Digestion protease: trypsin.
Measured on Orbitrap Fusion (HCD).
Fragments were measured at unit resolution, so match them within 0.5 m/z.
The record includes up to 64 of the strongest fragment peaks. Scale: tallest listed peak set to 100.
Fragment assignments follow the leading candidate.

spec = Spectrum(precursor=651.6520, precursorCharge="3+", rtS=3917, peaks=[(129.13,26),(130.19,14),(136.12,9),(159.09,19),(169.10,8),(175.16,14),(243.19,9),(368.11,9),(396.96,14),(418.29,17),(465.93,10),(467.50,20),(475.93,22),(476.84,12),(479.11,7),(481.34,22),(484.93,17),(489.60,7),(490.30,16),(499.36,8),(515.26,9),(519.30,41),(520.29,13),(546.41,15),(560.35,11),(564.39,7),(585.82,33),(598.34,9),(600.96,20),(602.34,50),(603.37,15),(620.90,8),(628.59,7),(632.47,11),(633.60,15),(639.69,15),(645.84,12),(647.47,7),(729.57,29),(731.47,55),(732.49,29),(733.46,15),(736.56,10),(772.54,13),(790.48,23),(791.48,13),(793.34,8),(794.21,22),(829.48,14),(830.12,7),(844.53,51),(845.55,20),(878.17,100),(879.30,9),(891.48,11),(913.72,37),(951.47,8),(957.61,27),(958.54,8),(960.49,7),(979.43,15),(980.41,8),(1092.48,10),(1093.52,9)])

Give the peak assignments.
175.16 (y1), 602.34 (y5), 731.47 (y6), 844.53 (y7), 957.61 (y8), 600.96 (y10++), 484.93 (y12+++), 790.48 (y13++), 243.19 (b2-NH3), 793.34 (b7-NH3), 546.41 (b9-H2O++), 645.84 (prec-H2O+++), 159.09 (imm. W), 603.37 (y5 M+1), 732.49 (y6 M+1), 845.55 (y7 M+1), 958.54 (y8 M+1)

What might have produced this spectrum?
QMNQHNGWLLEGQIER
Estimated confidence: 99%

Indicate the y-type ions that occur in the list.
y1, y5, y6, y7, y8, y10, y12 and y13.